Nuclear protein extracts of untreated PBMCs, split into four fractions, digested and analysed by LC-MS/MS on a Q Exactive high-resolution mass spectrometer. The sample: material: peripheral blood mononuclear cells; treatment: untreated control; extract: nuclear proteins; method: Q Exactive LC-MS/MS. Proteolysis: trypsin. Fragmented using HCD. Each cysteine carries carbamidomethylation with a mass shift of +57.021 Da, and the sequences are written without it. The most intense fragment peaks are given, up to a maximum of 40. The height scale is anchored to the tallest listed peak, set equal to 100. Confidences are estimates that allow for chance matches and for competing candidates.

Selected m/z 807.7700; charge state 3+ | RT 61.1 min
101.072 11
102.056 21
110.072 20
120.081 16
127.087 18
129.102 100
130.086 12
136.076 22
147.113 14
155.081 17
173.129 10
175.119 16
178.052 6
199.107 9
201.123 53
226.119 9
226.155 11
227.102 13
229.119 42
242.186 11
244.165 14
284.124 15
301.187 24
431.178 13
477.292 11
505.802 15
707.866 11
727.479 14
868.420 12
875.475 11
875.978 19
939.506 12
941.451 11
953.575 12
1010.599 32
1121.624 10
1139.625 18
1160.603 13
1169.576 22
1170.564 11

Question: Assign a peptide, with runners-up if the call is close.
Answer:
1) VESDLKGPEVDIEGPEGKLKGPK, secure

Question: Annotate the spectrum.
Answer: 102.056 (imm(E)) | 127.087 (internal GP-CO) | 129.102 (y(1)-H2O) | 130.086 (y(1)-NH3) | 147.113 (y(1)) | 155.081 (internal GP) | 199.107 (internal PE-CO) | 201.123 (a(2)) | 226.155 (y(2)-H2O) | 227.102 (internal PE) | 229.119 (b(2)) | 242.186 (internal LK) | 244.165 (y(2)) | 284.124 (internal GPE) | 301.187 (y(3)) | 431.178 (b(4)) | 477.292 (y(9) 2+) | 505.802 (y(10) 2+) | 727.479 (y(7)) | 875.475 (y(17) 2+) | 875.978 (y(17) 2+ iso1) | 939.506 (y(18) 2+) | 953.575 (y(9)) | 1010.599 (y(10)) | 1121.624 (y(11)-H2O) | 1139.625 (y(11)) | 1169.576 (b(11))

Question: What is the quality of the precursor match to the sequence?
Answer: The calculated m/z comes out at 807.7672, for an error of +3.4 ppm.

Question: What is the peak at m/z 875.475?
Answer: The identity of the m/z 875.475 peak is y(17) 2+: the last 17 residues (GPEVDIEGPEGKLKGPK), charge 2+.

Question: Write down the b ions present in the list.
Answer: b2, b4 and b11.

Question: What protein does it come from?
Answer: Neuroblast differentiation-associated protein AHNAK (AHNAK, Q09666), residues 4484 to 4506.